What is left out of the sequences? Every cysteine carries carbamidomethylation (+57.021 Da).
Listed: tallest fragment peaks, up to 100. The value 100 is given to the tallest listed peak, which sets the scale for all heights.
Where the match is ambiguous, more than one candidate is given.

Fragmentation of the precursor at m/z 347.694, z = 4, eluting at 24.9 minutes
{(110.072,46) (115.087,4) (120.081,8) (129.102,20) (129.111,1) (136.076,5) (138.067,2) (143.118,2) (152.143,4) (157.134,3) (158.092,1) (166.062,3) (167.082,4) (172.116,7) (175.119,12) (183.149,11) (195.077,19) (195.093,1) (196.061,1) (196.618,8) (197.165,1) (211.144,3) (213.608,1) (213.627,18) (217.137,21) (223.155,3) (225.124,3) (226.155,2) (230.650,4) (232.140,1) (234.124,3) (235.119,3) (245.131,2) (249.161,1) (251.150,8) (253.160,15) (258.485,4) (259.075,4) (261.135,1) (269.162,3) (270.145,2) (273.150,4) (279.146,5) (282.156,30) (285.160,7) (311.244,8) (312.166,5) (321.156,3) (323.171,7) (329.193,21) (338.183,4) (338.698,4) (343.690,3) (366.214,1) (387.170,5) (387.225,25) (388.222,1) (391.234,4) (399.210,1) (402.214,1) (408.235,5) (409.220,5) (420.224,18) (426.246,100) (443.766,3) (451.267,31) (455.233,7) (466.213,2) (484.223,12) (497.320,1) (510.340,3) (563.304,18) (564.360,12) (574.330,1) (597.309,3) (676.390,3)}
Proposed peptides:
1. EM[Oxidation]KPLPLHPPGR (0.99)
Chemical formula: C62H102N18O16S; Theoretical neutral mass: 1386.7442 Da; Bond coverage: 8 of 11; Protein match: Carbohydrate sulfotransferase 14 (CHST14, Q8NCH0); Position in protein: 67-78; Organism: Homo sapiens
Assigned peaks: y4 = 426.246; imm H = 110.072; y5^2 = 282.156; y7^2 = 387.225; y3 = 329.193; y5 = 563.304; y4^2 = 213.627; b4-H2O = 484.223; y1 = 175.119; internal-PL-CO = 183.149; internal-LH = 251.150; y4-NH3 = 409.220; b3-H2O = 387.170; y4-H2O = 408.235; y3-NH3 = 312.166; y6^2 = 338.698; b2-H2O = 259.075; y7^3 = 258.485; internal-HP = 235.119; y6 = 676.390; internal-LH-CO = 223.155; internal-PL = 211.144; y8^2 = 443.766; b5-H2O = 597.309; internal-KP = 226.155; y2 = 232.140; y1-NH3 = 158.092

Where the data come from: Taxon: Homo sapiens. Fragment ions were generated by HCD.